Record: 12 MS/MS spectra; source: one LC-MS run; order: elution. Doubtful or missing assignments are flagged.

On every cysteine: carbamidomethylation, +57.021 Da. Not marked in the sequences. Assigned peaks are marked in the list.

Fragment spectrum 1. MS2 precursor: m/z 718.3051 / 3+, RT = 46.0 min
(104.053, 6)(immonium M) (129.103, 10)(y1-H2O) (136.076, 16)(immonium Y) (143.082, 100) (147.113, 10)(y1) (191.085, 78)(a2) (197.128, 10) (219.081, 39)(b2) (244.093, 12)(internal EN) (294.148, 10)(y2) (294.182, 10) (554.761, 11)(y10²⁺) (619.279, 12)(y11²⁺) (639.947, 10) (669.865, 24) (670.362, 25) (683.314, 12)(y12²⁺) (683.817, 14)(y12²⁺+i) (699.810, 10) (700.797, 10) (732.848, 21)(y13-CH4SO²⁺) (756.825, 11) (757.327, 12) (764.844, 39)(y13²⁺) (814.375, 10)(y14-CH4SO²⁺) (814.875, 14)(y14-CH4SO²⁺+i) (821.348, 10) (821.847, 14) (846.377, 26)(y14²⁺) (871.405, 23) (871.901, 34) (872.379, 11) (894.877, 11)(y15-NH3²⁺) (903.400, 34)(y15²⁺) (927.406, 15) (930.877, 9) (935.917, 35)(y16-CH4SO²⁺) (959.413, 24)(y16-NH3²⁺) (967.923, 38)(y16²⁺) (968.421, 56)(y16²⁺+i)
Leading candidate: SMENYYQESGRAGRDDM(+15.99)K (99%)

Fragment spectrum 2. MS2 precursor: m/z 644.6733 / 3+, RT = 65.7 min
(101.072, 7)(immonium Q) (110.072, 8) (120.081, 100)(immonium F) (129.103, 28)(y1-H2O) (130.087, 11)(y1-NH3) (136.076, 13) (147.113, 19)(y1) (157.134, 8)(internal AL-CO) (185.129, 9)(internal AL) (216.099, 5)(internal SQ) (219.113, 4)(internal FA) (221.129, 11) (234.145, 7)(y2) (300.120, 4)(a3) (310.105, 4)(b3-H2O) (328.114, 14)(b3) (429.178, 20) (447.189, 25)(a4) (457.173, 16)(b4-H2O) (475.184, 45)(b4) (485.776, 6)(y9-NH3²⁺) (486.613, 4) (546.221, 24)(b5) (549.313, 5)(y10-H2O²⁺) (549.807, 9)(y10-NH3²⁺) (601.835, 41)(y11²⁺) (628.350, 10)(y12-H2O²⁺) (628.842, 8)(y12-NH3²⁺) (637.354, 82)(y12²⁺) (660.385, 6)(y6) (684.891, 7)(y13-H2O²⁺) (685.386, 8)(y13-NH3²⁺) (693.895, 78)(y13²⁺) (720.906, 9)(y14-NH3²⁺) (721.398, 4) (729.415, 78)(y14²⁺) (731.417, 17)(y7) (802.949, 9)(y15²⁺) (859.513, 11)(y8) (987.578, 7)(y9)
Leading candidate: (-17.03)-QDTFALASQQKAARAQSK (99%)

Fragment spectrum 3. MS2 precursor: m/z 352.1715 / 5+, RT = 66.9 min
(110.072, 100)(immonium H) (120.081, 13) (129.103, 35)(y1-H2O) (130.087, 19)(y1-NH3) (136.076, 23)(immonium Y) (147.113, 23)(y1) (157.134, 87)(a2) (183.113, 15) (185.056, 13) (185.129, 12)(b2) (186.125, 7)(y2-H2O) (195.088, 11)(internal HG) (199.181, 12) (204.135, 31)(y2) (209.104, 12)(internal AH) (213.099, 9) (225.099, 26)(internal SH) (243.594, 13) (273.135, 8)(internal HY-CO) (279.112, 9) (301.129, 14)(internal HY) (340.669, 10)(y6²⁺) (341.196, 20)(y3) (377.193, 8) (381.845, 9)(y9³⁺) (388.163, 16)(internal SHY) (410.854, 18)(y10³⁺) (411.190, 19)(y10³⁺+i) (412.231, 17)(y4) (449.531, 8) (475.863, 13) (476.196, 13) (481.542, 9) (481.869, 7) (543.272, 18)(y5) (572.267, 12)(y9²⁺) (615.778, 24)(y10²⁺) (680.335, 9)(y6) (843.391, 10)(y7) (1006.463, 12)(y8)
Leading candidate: ALLN(+0.98)NSHYYHMAHGK (55%) / ALLNN(+0.98)SHYYHMAHGK (45%)

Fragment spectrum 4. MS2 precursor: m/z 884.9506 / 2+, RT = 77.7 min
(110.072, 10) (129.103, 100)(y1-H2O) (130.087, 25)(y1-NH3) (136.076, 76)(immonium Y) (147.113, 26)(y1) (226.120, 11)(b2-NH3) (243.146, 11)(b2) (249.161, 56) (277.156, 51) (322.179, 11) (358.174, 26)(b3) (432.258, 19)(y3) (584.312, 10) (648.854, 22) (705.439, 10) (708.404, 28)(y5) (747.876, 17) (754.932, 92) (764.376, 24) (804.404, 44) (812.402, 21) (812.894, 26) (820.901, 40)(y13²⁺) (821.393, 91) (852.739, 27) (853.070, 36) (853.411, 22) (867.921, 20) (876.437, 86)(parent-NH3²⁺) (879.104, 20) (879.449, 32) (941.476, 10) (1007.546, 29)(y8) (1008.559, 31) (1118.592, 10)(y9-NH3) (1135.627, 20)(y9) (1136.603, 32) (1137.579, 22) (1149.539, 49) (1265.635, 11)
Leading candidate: KNDFEQGELYLREK (99%)

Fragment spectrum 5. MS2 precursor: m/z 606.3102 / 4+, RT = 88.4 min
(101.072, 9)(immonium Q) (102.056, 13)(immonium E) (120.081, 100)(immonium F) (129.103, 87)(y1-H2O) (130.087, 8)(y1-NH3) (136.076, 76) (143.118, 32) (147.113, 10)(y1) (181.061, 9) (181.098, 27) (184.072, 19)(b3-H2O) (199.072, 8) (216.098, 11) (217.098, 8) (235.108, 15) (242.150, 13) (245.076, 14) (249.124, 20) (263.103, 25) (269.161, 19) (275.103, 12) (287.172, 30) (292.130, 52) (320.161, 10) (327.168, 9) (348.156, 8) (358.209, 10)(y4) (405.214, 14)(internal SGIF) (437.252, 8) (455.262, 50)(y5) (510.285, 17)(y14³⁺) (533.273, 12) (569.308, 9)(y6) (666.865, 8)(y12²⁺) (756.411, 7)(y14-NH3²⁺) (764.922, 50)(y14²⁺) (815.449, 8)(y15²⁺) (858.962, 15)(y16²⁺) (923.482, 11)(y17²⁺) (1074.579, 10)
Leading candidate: GSGIFDESTPVQTRQHLNPPGGK (90%)

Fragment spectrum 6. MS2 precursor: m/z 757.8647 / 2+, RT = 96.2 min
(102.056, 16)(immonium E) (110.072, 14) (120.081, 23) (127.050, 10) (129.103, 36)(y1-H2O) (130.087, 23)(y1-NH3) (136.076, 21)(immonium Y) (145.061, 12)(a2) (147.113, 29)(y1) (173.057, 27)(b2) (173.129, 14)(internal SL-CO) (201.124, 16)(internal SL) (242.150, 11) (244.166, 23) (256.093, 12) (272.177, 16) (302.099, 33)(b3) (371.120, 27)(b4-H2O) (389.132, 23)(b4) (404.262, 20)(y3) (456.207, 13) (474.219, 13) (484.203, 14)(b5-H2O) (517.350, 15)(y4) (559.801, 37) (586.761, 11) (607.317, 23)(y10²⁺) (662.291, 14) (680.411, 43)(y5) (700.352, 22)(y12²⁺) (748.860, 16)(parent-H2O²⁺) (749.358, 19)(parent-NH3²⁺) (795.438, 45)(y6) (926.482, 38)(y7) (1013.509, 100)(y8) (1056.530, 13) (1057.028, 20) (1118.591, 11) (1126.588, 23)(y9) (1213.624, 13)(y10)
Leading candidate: N(+0.98)GESLSMDYIRTK (99%)

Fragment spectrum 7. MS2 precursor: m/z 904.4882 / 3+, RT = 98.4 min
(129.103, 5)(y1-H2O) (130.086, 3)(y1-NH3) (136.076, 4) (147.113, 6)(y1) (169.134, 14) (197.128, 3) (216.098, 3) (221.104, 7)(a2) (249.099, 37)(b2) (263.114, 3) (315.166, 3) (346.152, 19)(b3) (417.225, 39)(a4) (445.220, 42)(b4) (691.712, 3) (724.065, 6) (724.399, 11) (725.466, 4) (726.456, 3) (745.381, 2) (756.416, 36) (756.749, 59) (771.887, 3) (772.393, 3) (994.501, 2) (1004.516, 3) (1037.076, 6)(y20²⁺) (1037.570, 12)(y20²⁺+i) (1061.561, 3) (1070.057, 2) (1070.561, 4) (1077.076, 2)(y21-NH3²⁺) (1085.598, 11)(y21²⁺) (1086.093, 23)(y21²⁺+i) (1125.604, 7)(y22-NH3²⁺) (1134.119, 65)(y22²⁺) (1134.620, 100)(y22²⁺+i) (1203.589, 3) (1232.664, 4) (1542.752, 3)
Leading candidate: (-17.03)-QHPVPPPAQNQNQVRSPGAPGPLTLK (90%)

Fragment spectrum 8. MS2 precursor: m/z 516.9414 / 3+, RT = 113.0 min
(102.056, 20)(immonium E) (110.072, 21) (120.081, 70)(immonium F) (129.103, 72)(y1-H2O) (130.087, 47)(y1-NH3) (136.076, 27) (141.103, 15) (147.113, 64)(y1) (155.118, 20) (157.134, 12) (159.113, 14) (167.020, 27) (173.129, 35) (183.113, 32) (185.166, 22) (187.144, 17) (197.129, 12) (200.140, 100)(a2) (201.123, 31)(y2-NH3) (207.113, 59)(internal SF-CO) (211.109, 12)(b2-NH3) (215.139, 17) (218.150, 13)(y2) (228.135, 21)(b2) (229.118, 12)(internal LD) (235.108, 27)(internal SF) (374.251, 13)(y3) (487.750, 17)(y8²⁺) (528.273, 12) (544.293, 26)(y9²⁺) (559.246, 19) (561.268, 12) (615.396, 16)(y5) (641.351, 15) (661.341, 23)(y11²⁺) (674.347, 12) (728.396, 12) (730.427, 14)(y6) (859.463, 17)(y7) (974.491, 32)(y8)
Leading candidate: NLSFLDEDQLRAK (99%)

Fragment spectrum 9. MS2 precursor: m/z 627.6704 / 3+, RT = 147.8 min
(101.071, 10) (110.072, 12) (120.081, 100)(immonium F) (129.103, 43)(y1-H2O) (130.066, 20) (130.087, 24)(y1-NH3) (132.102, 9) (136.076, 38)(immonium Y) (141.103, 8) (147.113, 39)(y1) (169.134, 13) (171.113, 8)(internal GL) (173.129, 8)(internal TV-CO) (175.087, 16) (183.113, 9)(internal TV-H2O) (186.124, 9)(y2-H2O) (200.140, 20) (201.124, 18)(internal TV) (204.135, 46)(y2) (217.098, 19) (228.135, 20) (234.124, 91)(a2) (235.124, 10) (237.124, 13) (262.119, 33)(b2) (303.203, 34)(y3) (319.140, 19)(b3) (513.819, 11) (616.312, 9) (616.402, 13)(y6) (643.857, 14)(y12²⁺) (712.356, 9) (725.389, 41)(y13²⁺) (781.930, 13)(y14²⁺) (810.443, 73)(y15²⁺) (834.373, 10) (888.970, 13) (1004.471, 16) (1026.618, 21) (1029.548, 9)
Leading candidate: NFGLYNERVGN(+0.98)LTVVGK (70%) / NFGLYN(+0.98)ERVGNLTVVGK (30%)

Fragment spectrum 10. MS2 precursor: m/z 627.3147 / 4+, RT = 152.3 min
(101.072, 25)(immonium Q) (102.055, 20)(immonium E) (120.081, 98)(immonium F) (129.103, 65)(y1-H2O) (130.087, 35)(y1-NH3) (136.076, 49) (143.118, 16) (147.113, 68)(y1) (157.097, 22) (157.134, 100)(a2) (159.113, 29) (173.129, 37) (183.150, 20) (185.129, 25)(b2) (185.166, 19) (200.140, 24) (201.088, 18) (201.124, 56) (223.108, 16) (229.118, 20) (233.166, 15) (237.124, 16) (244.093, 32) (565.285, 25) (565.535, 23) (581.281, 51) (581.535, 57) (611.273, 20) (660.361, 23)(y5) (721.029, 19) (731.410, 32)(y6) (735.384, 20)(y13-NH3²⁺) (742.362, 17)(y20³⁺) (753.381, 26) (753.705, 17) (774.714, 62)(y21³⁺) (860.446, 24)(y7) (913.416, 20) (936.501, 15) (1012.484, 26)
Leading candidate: AIPSDGNFAM(+15.99)RASALQEALERDK (90%)

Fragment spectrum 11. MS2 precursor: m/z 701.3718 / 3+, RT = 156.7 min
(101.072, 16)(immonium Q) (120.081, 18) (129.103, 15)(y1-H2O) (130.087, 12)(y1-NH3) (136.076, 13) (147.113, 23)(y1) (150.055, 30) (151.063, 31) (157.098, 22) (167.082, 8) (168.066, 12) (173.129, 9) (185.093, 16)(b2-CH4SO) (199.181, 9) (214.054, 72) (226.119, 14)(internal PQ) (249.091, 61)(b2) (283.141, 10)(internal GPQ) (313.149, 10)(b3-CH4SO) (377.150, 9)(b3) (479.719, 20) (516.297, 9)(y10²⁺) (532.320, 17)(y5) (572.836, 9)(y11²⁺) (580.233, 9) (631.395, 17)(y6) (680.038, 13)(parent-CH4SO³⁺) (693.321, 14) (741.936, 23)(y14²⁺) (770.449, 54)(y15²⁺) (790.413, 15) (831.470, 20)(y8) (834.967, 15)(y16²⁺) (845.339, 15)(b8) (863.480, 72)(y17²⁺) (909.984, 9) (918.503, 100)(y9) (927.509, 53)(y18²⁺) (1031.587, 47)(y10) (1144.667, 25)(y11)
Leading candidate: TM(+15.99)QGEGPQLLLSEAVSRAAK (99%)

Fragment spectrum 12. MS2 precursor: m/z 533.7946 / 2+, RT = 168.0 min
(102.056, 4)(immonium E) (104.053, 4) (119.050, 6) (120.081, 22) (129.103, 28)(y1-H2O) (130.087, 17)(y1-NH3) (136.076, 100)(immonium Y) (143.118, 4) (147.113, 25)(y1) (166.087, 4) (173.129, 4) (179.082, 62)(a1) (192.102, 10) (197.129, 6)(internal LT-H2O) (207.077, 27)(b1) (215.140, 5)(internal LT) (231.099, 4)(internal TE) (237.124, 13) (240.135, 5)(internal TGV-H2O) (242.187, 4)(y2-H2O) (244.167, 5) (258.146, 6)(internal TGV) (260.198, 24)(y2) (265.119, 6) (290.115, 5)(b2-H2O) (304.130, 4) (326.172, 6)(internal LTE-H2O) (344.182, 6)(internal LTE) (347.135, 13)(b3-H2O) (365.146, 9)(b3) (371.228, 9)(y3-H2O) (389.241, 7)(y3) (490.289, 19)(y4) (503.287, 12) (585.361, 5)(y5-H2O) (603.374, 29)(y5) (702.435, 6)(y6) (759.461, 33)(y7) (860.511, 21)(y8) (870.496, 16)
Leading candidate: (+43.01)-YTGVLTELK (99%)

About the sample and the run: Organism of origin: Homo sapiens. Sample conditions: method: Q Exactive, LC-MS/MS. The sample was digested using trypsin. Acquired with HCD fragmentation.